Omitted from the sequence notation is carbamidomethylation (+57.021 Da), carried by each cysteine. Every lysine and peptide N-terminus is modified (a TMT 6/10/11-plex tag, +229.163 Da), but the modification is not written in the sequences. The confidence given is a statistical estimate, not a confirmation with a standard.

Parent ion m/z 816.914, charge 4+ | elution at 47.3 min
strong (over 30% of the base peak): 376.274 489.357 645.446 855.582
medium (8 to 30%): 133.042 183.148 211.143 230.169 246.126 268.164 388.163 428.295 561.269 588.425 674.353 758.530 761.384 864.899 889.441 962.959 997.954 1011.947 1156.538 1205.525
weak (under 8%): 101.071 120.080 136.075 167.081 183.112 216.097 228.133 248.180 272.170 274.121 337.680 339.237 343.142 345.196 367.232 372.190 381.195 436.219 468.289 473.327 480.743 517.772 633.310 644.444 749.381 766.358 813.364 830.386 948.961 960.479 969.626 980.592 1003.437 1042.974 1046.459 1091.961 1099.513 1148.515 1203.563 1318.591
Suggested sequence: DSELSQAQDDGRQS[+79.9663]PVCLNPLGVLK
Match probability: 99%
Next best: n/a
Molecular formula: C129[13C]8H229N36[15N]2O49PS
Calculated monoisotopic mass: 3263.6263 Da
Explained intensity: 84%
Organism: Danio rerio
Measured neutral mass: 3263.627 Da
Peak identities: y4 at 645.45, y2 at 489.36, y1 at 376.27, y6 at 855.58, int(PL-CO) at 183.15, b14-H3PO4^2+ at 864.90, y6^2+ at 428.30, y3 at 588.43, b16^2+ at 1011.95, b19-H3PO4^2+ at 1156.54, b19^2+ at 1205.53, intact tag at 230.17, int(PLG) at 268.16, b4 at 674.35, y5 at 758.53, imm(C(cam)) at 133.04, b3 at 561.27, int(CLN) at 388.16, b16-H3PO4^2+ at 962.96, int(PL) at 211.14, int(CL-CO) at 246.13, b6 at 889.44, b5 at 761.38, int(CL) at 274.12, b17^2+ at 1091.96, b7 at 960.48, b13^2+ at 830.39, b1 at 345.20, imm(Q) at 101.07, b12^2+ at 766.36, int(PLGV) at 367.23, b10 at 1318.59, b17-H3PO4^2+ at 1042.97, int(LN) at 228.13, b18-H3PO4^2+ at 1099.51, b16-NH3^2+ at 1003.44, b9 at 1203.56, y7 at 969.63, int(SQ) at 216.10

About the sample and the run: Sample source (organism): Danio rerio. Conditions of this sample: material: liver; extract: IMAC phosphopeptide enrichment; tmt mix: wild type and elovl6 knockout livers. Cleaved with trypsin. Mass spectrometer: Q Exactive Plus. Fragmentation method: HCD.